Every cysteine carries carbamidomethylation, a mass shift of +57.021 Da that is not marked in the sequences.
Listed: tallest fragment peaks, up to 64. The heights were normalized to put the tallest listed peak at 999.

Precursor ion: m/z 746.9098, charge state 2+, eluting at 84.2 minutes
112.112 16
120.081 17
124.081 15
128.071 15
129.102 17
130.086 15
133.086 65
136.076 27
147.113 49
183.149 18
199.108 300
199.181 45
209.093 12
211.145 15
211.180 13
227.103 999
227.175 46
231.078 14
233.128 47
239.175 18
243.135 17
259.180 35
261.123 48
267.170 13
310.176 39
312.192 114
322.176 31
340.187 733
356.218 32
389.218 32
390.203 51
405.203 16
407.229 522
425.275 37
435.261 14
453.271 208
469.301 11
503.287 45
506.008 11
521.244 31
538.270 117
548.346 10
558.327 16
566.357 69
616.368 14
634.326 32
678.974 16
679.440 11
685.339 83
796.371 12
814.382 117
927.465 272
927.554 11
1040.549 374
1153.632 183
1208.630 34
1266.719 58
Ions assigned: imm. F 120.081 | a1 128.071 | y1-H2O 129.102 | y1-NH3 130.086 | imm. Y 136.076 | y1 147.113 | a2 199.108 | internal LI-CO 199.181 | b2-H2O 209.093 | b2 227.103 | internal LI 227.175 | internal PY-CO 233.128 | internal LE 243.135 | internal PY 261.123 | y2 310.176 | a3 312.192 | b3-H2O 322.176 | b3 340.187 | internal ILE 356.218 | y3-H2O 389.218 | y3-NH3 390.203 | y3 407.229 | a4 425.275 | b4-H2O 435.261 | b4 453.271 | internal IILE 469.301 | internal ILEF 503.287 | y4-NH3 521.244 | y4 538.270 | b5-H2O 548.346 | b5 566.357 | b6 679.440 | y5 685.339 | y6-H2O 796.371 | y6 814.382 | y7 927.465 | y8 1040.549 | y9 1153.632 | y10 1266.719
Potential peptides:
1) (+26)-EALIILEFMPYK (0.90)
Modifications: an acetaldehyde adduct on the N-terminus; Calculated mass: 1491.8047 Da; Mass error: +0.2 ppm; Intensity explained: 93%; Protein match: Large ribosomal subunit protein uL22 (rplV, P73315); Position in protein: 38-49; Organism: Synechocystis sp.; Observed mass: 1491.805 Da

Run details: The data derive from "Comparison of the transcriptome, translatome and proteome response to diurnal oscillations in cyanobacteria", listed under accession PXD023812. Sample from Synechocystis sp. PCC 6803 substr. GT-I. Conditions of this sample: strain: PCC 6803 substrain GT-I; material: cells; medium: BG-11; setting: turbidostat photobioreactor, artificial day-night light regime, 7% CO2. Proteins were proteolysed with trypsin. Acquired on Q Exactive HF with HCD.